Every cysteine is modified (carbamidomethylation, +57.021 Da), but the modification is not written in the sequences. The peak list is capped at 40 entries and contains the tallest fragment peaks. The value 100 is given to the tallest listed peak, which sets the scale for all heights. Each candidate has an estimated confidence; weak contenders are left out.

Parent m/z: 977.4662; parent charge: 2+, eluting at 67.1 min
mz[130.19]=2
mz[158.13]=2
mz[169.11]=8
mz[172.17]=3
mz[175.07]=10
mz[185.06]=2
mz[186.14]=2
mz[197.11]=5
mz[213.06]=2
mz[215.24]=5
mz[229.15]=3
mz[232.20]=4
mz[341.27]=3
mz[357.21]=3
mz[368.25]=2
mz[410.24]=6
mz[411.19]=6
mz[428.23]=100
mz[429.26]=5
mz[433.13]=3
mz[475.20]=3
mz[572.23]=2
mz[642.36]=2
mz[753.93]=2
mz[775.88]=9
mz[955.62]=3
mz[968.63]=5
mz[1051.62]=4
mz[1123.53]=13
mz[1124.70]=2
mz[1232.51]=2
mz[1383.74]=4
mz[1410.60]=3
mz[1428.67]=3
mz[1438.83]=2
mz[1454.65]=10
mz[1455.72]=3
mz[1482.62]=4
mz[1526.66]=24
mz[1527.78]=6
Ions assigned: none
Candidate sequences: no confident match

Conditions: Species sampled: Homo sapiens. Cleavage enzyme: trypsin. MS/MS on Q Exactive HF, fragmentation by HCD. Fragment tolerance: 0.5 m/z.